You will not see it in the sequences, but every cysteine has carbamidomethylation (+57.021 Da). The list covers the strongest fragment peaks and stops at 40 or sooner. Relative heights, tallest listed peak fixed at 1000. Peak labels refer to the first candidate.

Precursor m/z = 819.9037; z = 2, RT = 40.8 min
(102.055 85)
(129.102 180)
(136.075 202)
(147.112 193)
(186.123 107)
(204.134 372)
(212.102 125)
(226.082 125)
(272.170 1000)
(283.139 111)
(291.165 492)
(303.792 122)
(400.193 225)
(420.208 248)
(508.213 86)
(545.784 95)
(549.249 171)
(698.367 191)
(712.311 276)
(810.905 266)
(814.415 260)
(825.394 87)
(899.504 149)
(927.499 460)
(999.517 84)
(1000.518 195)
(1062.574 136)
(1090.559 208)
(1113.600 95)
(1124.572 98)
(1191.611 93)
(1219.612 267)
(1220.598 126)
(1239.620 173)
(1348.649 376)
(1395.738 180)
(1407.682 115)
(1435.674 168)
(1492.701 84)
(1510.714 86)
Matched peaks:
ion	m/z
E immonium	102.055
y1-H2O	129.102
Y immonium	136.075
y1	147.112
y2-H2O	186.123
y2	204.134
b2-H2O	226.082
y3	291.165
b3	400.193
y4	420.208
b9++	545.784
y5	549.249
y12++	698.367
y6	712.311
p-H2O++	810.905
b7	814.415
y7	825.394
a8	899.504
b8	927.499
a9	1062.574
b9	1090.559
a10	1191.611
b10	1219.612
y11	1239.620
b11	1348.649
a12	1407.682
b12	1435.674
b13	1492.701
Ranked matches:
  NERPFGLIYEESGK - 99%
Monoisotopic mass: 1637.8049 Da
Backbone bonds with an ion: 9 of 13
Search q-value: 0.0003
Observed mass: 1637.793 Da
Cleavage: one end was not made by the enzyme

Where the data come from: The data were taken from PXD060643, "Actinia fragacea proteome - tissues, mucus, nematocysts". Origin (species): Actinia fragacea. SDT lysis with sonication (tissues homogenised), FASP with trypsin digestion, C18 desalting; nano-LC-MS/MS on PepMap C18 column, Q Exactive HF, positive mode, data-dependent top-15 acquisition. The protease used was trypsin. The mass spectrometer used was Q Exactive HF, with HCD as the fragmentation method.